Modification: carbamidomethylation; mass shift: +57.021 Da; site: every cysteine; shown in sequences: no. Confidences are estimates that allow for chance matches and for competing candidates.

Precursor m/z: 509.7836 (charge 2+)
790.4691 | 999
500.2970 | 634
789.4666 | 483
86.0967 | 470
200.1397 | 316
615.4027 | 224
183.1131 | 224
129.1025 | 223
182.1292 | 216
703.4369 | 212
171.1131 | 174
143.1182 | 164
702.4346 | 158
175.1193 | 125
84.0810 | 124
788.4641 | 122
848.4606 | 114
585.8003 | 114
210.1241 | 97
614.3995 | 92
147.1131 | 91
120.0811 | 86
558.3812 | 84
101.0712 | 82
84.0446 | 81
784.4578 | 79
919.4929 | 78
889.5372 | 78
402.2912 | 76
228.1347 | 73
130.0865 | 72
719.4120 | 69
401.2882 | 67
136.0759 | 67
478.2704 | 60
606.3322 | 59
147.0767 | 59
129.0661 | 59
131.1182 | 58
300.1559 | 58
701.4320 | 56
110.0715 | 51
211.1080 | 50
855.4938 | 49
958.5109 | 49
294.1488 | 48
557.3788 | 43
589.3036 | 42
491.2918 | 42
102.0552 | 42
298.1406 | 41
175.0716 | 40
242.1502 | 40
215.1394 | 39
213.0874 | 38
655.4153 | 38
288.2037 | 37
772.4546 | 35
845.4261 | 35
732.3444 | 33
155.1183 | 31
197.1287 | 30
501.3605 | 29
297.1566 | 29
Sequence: VAEIQALM[Oxidation]K
ID confidence: 0.99
Next best: none in contention
Mods: oxidation on M8
Chemical formula: C44H79N11O14S
Calculated mass: 1017.5529 Da
Residues the ladder does not order: A6-L7
Peak annotations:
| m/z | ion |
|---|---|
| 84.0446 | immonium E-H2O |
| 84.0810 | immonium K-NH3 |
| 86.0967 | immonium L/I |
| 101.0712 | immonium Q |
| 102.0552 | immonium E |
| 129.1025 | y1-H2O |
| 130.0865 | y1-NH3 |
| 143.1182 | a2 |
| 147.1131 | y1 |
| 171.1131 | b2 |
| 294.1488 | y2 |
| 300.1559 | b3 |
| 478.2704 | y4 |
| 589.3036 | y5-NH3 |
| 606.3322 | y5 |
| 655.4153 | y6-CH4SO |
| 719.4120 | y6 |
| 784.4578 | y7-CH4SO |
| 848.4606 | y7 |
| 855.4938 | y8-CH4SO |
| 919.4929 | y8 |

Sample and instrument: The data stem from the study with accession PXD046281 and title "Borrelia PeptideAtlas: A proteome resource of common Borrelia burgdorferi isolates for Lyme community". Sample source (organism): Borreliella burgdorferi. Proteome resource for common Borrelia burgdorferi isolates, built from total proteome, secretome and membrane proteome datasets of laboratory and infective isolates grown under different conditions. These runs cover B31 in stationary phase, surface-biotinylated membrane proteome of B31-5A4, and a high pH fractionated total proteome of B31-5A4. Conditions of this sample: run type: fraction series; strain: B31-5A4; extract: total proteome, high pH reversed-phase fractionation; fraction: fraction 4.